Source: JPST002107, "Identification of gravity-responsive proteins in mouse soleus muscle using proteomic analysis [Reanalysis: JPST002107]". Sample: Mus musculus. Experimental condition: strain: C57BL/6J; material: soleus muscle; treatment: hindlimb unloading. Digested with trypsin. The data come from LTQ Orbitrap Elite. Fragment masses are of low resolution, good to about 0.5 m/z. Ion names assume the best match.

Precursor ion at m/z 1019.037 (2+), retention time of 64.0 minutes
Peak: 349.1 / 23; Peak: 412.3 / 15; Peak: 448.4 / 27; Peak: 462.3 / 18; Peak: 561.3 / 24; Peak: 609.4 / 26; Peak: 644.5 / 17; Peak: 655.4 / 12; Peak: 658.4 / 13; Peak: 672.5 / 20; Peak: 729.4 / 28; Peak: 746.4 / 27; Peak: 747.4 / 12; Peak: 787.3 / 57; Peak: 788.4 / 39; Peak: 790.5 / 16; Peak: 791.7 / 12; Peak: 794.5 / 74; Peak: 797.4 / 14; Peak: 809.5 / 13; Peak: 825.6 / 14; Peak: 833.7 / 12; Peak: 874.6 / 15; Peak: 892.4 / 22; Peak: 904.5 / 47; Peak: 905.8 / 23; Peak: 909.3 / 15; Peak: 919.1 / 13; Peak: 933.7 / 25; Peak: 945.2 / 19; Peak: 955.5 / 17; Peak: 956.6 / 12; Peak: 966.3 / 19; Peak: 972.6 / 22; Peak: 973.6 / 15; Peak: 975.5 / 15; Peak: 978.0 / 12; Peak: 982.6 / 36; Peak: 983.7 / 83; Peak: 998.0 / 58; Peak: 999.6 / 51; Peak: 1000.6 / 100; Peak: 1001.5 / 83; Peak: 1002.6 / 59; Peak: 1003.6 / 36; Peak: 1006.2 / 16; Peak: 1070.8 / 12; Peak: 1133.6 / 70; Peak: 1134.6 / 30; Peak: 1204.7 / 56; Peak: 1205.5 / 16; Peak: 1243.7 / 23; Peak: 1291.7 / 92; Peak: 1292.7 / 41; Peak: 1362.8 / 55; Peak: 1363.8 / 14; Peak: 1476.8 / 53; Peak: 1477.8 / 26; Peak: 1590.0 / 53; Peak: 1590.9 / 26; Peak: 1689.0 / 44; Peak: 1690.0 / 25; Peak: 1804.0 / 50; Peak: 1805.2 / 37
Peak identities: {"462.3": "y4", "609.4": "y5 +F", "794.5": "y7 +GQ", "1133.6": "y10 +IPE", "1204.7": "y11 +A", "1291.7": "y12 +S", "1362.8": "y13 +A", "1476.8": "y14 +N", "1590.0": "y15 +L", "1689.0": "y16 +V", "909.3": "y17(2+) +K", "448.4": "b3 +(cam)-YKV", "561.3": "b4 +L", "746.4": "b6 +NA", "833.7": "b7 +S", "904.5": "b8 +A", "1243.7": "b11 +IPE", "1804.0": "b16", "658.4": "b5-NH3", "729.4": "b6-NH3", "999.6": "b9-H2O", "1000.6": "b9-NH3", "349.1": "y3 or b2", "747.4": "b6 13C", "1134.6": "y10 13C", "1205.5": "y11 13C", "1292.7": "y12 13C", "1363.8": "y13 13C", "1477.8": "y14 13C", "1590.9": "y15 13C", "1690.0": "y16 13C", "1805.2": "b16 13C"}
Rank 1: (cam)-YKVLNASAIPEGQFIDSK
Estimated probability: 0.65
Other candidates: YK(cam)VLNASAIPEGQFIDSK (confidence 0.10)
The doubt is over which residue is modified.